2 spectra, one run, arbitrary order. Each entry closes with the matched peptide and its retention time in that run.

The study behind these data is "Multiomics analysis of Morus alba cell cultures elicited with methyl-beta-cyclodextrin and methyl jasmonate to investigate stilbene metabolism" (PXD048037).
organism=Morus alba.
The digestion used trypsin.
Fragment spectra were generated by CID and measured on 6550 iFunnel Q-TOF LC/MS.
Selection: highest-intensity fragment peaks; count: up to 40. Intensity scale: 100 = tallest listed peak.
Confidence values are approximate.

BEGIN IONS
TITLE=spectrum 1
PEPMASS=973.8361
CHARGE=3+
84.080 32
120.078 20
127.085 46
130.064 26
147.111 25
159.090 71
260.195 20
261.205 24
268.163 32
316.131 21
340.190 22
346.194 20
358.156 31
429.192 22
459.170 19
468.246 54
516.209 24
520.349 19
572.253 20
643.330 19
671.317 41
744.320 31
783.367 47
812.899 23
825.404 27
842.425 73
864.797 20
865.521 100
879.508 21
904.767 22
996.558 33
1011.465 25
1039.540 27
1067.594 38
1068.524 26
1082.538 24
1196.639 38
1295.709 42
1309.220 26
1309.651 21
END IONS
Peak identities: [(147.11, "y1 +K"), (260.20, "y2 +L"), (520.35, "y4 +LF"), (865.52, "y7 +PTF"), (996.56, "y8 +M"), (1067.59, "y9 +A"), (1196.64, "y10 +E"), (1295.71, "y11 +V"), (1039.54, "y18(2+)"), (429.19, "b4"), (671.32, "b6 +EL"), (842.43, "b7 +K(+43.01)"), (1309.65, "b12"), (812.90, "b14(2+) +WE"), (825.40, "b7-NH3"), (643.33, "a6"), (268.16, "int PVA"), (316.13, "int EW"), (459.17, "int DVDE"), (468.25, "int PVAAE"), (516.21, "int AEWE"), (84.08, "immonium K-NH3"), (120.08, "immonium F"), (159.09, "immonium W")]
Matches:
* VDVDELK(+43.01)PVAAEWEVEAMPTFLFLK (90%)
RT: 120.5 min

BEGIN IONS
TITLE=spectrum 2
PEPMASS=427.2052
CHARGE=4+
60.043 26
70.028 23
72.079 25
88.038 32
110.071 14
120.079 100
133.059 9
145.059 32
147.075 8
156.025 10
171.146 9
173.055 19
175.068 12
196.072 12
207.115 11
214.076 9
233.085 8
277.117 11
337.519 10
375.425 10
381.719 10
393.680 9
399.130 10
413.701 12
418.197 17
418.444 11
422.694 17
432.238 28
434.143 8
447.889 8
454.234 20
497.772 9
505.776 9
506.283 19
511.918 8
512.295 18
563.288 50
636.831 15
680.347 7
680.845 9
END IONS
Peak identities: [(512.30, "y4"), (381.72, "y6(2+) +HI"), (432.24, "y7(2+) +T"), (505.78, "y8(2+) +F"), (337.52, "y8(3+)"), (563.29, "y9(2+) +D"), (636.83, "y10(2+) +F"), (680.35, "y11(2+) +S"), (511.92, "y13(3+) +SS"), (173.06, "b2 +N(+0.98)G"), (434.14, "b5 +SSS"), (156.03, "b2-NH3"), (88.04, "a1"), (145.06, "a2"), (422.69, "precursor-H2O(4+)"), (147.08, "int SS-CO"), (175.07, "int SS"), (60.04, "immonium S"), (110.07, "immonium H"), (120.08, "immonium F"), (680.85, "y11(2+) iso1")]
Matches:
* N(+0.98)GSSSFDFTHILHSR (95%)
RT: 63.7 min